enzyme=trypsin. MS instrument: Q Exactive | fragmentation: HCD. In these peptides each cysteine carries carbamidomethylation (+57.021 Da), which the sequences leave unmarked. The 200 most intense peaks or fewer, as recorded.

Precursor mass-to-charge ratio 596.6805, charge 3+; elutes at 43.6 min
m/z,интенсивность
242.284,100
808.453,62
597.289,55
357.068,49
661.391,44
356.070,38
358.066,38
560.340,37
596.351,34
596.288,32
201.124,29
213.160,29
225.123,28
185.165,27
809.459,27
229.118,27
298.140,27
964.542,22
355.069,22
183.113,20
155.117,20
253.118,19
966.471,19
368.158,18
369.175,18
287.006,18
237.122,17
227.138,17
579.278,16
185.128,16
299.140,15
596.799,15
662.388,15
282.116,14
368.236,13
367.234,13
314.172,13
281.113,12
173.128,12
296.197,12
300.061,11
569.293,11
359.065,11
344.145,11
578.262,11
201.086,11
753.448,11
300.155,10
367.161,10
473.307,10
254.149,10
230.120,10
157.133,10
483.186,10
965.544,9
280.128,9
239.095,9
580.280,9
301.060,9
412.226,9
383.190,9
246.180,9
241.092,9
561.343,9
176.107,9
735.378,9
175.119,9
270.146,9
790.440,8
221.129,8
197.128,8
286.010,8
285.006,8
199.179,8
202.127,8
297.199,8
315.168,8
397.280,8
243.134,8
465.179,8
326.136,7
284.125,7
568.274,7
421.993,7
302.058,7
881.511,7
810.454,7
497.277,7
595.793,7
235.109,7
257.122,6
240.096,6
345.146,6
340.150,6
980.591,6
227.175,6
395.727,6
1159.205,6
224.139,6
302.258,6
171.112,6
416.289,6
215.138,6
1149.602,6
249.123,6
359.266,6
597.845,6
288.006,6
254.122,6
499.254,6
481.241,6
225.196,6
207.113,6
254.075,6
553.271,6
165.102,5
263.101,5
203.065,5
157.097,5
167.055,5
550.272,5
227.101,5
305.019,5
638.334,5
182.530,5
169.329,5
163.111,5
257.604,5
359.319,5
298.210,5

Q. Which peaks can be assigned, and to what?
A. y2 +VK = 246.180; y3 +L = 359.266; y4 +G = 416.289; y5 +G = 473.307; y6 +S = 560.340; y7 +T = 661.391; y8 +F = 808.453; y10 +GV = 964.542; b2 +VL = 213.160; b4 +LA = 397.280; b7 +LEN = 753.448; b9 +AG = 881.511; b10 +V = 980.591; y8-H2O = 790.440; y8-H2O^2 = 395.727; a2 = 185.165; internal-ALE = 314.172; internal-SGGL = 315.168; y6 iso1 = 561.343; y8 iso1 = 809.459; y10 iso1 = 965.544

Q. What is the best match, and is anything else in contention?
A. VLLALENAGVFTSGGLVK (99%)

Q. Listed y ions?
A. y2, y3, y4, y5, y6, y7, y8 and y10.